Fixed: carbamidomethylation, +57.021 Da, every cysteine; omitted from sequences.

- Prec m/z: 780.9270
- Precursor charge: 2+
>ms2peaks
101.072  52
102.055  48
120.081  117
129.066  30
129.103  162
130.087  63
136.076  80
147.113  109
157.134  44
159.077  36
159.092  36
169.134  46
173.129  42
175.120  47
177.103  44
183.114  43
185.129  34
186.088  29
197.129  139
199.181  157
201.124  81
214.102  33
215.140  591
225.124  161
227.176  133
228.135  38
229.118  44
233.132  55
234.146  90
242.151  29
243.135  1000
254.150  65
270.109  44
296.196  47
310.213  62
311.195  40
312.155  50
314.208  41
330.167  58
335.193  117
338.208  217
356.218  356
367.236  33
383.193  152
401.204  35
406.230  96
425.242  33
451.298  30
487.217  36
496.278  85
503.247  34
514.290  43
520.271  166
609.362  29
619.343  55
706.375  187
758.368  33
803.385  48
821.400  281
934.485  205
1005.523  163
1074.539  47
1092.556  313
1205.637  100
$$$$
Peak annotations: 147.113 (y1), 234.146 (y2), 335.193 (y3), 406.230 (y4), 520.271 (y5), 619.343 (y6), 706.375 (y7), 821.400 (y8), 934.485 (y9), 1005.523 (y10), 1092.556 (y11), 1205.637 (y12), 243.135 (b2), 356.218 (b3), 129.103 (y1-18), 130.087 (y1-17), 503.247 (y5-17), 803.385 (y8-18), 1074.539 (y11-18), 225.124 (b2-18), 338.208 (b3-18), 609.362 (b6-18), 102.055 (a1), 215.140 (a2), 157.134 (int(AI-28)), 159.077 (int(SA)), 173.129 (int(LS-28)), 183.114 (int(LS-18)), 185.129 (int(AI)), 186.088 (int(NA)), 199.181 (int(LL-28)), 201.124 (int(LS)), 227.176 (int(LL)), 229.118 (int(ID)), 296.196 (int(LLS-18)), 314.208 (int(LLS))
Ranked matches:
- ELLLSAIDSVNATSK, probability 99%
Modified residues: none; Elemental formula: C67H117N17O25; Share of listed intensity explained: 78%; Bond coverage: 13 of 14; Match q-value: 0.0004; Protein match: 28S rRNA (cytosine(4447)-C(5))-methyltransferase (NOP2, P46087); Location: 493-507; Measured neutral mass: 1559.839 Da; Order not fixed by the main ion series: E1-L2

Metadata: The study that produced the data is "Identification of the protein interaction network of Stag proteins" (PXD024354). The material is from Homo sapiens. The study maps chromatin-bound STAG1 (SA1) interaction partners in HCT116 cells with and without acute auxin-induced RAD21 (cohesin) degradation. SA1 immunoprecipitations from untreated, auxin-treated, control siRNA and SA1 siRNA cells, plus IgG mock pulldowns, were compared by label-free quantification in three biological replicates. Conditions of this sample: strain: HCT116 RAD21-mAID-mClover OsTIR1; material: chromatin-bound protein immunoprecipitate. Digestion: trypsin. Which instrument? Q Exactive. Peaks come from MaxQuant's processed lists, in which most multiply charged fragments are given as 1+.